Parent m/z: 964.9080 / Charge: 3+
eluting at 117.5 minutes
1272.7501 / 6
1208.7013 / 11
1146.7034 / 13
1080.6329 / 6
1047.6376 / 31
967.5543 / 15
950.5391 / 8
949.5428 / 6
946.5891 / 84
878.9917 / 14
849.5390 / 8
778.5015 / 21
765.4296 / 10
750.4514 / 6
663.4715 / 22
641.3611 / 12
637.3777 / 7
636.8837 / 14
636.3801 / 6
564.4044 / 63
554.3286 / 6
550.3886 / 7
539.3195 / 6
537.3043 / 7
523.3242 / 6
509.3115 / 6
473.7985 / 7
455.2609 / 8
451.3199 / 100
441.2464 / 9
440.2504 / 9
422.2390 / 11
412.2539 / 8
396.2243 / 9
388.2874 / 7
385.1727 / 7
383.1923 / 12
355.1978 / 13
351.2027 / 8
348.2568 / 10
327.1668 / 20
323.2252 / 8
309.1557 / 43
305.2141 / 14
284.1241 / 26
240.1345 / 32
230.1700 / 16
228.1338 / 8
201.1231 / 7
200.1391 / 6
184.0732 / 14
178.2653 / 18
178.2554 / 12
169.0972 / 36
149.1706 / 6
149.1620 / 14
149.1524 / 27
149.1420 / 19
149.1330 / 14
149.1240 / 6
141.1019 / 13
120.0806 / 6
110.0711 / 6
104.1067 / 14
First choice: VGGINLLTAGALAGVPAASLVTPADVIK[+304.2071] - 0.90
Calculated mass: 2891.7020 Da
Backbone bonds with an ion: 13 of 27
Protein's organism: Mus musculus
Residues the ladder does not order: V1-N5, L7-A11, A13-G14, V15-L20
Assignments: 451.3199 is y1 | 946.5891 is y6 | 564.4044 is y2 | 169.0972 is PA internal | 240.1345 is PAA internal | 1047.6376 is y7 | 284.1241 is PAD internal | 663.4715 is y3 | 778.5015 is y4 | 327.1668 is PAAS internal | 967.5543 is b11 | 305.2141 is intact tag | 141.1019 is PA-CO internal | 1146.7034 is y8 | 383.1923 is PADV internal | 1208.7013 is b14 | 441.2464 is b5 | 440.2504 is PAASL internal | 228.1338 is IN internal | 849.5390 is y5 | 950.5391 is b11-NH3 | 385.1727 is TPAD internal | 201.1231 is SL internal | 537.3043 is b6-NH3 | 473.7985 is y6(2+) | 539.3195 is PAASLV internal | 200.1391 is IN-CO internal | 750.4514 is b8-H2O | 949.5428 is b11-H2O | 1080.6329 is b12 | 554.3286 is b6

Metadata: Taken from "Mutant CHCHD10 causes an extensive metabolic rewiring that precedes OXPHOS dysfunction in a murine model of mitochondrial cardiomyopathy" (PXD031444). The sample was taken from Mus musculus. The sample: material: heart. The protein sample was treated with trypsin for digestion. The mass spectrometer used was Orbitrap Fusion Lumos, with HCD as the fragmentation method.